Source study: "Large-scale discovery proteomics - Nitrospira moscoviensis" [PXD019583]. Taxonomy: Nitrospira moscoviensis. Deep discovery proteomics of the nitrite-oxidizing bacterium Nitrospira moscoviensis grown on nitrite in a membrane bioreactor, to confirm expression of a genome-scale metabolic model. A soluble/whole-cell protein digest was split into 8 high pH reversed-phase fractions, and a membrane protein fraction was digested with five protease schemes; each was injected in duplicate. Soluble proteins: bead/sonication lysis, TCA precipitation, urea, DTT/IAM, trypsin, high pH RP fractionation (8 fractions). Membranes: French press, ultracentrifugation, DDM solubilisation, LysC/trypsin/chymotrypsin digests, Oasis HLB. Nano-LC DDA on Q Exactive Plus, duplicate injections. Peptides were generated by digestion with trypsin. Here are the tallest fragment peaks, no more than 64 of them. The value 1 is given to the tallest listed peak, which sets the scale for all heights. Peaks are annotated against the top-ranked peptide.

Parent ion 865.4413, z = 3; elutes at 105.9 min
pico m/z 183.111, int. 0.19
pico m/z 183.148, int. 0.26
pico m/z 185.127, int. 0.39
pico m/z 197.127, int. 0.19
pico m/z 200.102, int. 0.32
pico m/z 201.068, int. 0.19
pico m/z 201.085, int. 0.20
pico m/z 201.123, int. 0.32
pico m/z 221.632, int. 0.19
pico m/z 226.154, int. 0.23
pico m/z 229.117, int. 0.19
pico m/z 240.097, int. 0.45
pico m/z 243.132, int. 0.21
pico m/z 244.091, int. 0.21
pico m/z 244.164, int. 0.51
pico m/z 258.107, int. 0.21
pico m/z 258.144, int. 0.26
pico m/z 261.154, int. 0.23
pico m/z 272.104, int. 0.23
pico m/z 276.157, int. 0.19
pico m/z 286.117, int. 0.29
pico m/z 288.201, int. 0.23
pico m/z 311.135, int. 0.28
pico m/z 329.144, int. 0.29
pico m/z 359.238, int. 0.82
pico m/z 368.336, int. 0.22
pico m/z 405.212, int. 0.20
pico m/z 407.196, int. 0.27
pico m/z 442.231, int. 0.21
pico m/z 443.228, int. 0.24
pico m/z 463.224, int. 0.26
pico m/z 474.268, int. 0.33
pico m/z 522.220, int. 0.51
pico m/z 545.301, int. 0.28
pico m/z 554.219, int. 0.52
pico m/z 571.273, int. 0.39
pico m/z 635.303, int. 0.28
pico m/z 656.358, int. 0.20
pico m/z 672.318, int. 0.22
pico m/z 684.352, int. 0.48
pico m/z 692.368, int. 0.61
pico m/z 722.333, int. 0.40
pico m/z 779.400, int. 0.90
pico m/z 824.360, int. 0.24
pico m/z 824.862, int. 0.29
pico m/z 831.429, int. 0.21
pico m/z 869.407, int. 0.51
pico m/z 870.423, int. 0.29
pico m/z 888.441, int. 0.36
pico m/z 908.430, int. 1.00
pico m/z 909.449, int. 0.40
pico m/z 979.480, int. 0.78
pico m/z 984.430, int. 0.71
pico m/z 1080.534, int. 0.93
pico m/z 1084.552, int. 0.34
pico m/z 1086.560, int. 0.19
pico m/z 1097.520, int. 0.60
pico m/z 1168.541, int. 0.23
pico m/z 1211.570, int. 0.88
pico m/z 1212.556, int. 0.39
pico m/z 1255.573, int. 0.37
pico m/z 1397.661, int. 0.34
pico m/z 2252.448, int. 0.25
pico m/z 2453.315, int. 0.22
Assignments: 288.201 is y2+ | 359.238 is y3+ | 474.268 is y4+ | 545.301 is y5+ | 692.368 is y6+ | 779.400 is y7+ | 908.430 is y8+ | 979.480 is y9+ | 1080.534 is y10+ | 1211.570 is y11+ | 1397.661 is y13+ | 185.127 is b2+ | 442.231 is b4+ | 571.273 is b5+ | 684.352 is b6+ | 831.429 is b7+ | 888.441 is b8+ | 1084.552 is b10+ | 870.423 is b8-H2O+ | 656.358 is a6+ | 183.111 is int(LS-H2O) | 197.127 is int(PV) | 200.102 is int(AQ) | 201.085 is int(AE) | 201.123 is int(LS) | 240.097 is int(QE-H2O) | 243.132 is int(EI) | 258.107 is int(QE) | 311.135 is int(AQE-H2O) | 329.144 is int(AQE)
Candidate: LAQEEIFGPVLSVMTAESFADALR
ID confidence: 0.99
Chemical formula: C116H184N28O37S; Theoretical neutral mass: 2593.3098 Da; Precursor mass error: -3.0 ppm; Bonds covered: 18 of 23; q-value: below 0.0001; From protein: Bifunctional protein PutA (putA, A0A0K2GCA8); Residues: 887-910; Taxon: Nitrospira moscoviensis; Stretches of unproven order: L1-A2, Q3-E4, P9-V10, S12-V13, L23-R24